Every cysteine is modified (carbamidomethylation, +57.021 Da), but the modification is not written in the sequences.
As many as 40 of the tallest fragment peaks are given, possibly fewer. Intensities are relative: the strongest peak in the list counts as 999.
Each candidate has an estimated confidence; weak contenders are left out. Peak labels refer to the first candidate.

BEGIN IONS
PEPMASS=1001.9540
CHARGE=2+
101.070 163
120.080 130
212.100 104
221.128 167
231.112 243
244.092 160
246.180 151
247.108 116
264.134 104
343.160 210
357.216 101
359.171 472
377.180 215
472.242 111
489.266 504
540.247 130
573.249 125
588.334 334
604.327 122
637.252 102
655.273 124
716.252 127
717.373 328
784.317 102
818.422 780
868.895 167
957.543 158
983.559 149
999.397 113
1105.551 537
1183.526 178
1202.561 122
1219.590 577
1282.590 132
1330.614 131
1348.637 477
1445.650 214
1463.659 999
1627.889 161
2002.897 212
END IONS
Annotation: 101.070 (Imm-Q) | 120.080 (Imm-F) | 221.128 (a2) | 231.112 (b2-H2O) | 244.092 (internal EN) | 246.180 (y2) | 343.160 (internal EVN) | 357.216 (y3-H2O) | 359.171 (b3-H2O) | 377.180 (b3) | 472.242 (y4-NH3) | 489.266 (y4) | 540.247 (b4) | 588.334 (y5) | 637.252 (b5-H2O) | 655.273 (b5) | 717.373 (y6) | 784.317 (b6) | 818.422 (y7) | 868.895 (y14-H2O²⁺) | 999.397 (b8) | 1105.551 (y9) | 1202.561 (y10-NH3) | 1219.590 (y10) | 1330.614 (y11-H2O) | 1348.637 (y11) | 1445.650 (y12-H2O) | 1463.659 (y12) | 2002.897 (parent)
Potential peptides:
* FTQYDENTWTEVNEVK [99%]
PTMs: none
Elemental formula: C89H127N21O32
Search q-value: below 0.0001
Protein match: Amine oxidase (IL4I1, A0A8D0TQD1)
Position in protein: 147-162
Neutral mass: 2001.893 Da
Order taken from the database: F1-Q3, N13-E14, V15-K16

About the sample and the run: The biological source of the sample is Sus scrofa domesticus. Conditions of this sample: material: spermatozoa. Digestion was done with trypsin. Data were collected on TripleTOF 5600.